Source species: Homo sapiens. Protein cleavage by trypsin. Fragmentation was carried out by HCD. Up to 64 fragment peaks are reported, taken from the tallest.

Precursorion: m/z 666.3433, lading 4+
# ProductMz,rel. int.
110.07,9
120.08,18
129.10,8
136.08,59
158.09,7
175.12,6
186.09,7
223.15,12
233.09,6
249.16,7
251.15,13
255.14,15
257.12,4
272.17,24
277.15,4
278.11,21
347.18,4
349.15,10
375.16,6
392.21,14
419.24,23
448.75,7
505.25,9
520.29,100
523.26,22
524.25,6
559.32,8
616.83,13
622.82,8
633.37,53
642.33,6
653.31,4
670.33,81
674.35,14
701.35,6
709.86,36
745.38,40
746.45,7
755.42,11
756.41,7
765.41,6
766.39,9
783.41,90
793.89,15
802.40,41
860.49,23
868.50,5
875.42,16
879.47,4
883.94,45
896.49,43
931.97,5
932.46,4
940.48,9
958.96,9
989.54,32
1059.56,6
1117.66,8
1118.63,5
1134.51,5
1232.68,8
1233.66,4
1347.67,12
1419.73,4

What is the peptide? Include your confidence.
HINSAFLIYNAADDKENLITFPR (prob. 99%)

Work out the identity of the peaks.
175.12 -> y1 | 272.17 -> y2 | 419.24 -> y3 | 520.29 -> y4 | 633.37 -> y5 | 746.45 -> y6 | 860.49 -> y7 | 989.54 -> y8 | 559.32 -> y9^2+ | 616.83 -> y10^2+ | 1347.67 -> y11 | 674.35 -> y11^2+ | 709.86 -> y12^2+ | 745.38 -> y13^2+ | 802.40 -> y14^2+ | 883.94 -> y15^2+ | 940.48 -> y16^2+ | 251.15 -> b2 | 523.26 -> b5 | 670.33 -> b6 | 783.41 -> b7 | 392.21 -> b7^2+ | 896.49 -> b8 | 448.75 -> b8^2+ | 1059.56 -> b9 | 622.82 -> b11^2+ | 958.96 -> b17^2+ | 158.09 -> y1-17 | 255.14 -> y2-17 | 701.35 -> y12-17^2+ | 793.89 -> y14-17^2+ | 875.42 -> y15-17^2+ | 931.97 -> y16-17^2+ | 347.18 -> b3-18 | 505.25 -> b5-18 | 653.31 -> b6-17 | 766.39 -> b7-17 | 879.47 -> b8-17 | 223.15 -> a2 | 642.33 -> a6 | 755.42 -> a7 | 868.50 -> a8 | 186.09 -> int(NA) | 249.16 -> int(IY-28) | 257.12 -> int(NAA) | 277.15 -> int(IY) | 278.11 -> int(YN) | 349.15 -> int(YNA) | 110.07 -> imm H | 120.08 -> imm F | 136.08 -> imm Y

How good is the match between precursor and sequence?
Expected m/z 666.3461; deviation -4.1 ppm.

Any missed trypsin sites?
The count is 1, after K15.

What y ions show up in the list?
y1, y2, y3, y4, y5, y6, y7, y8, y9, y10, y11, y12, y13, y14, y15 and y16.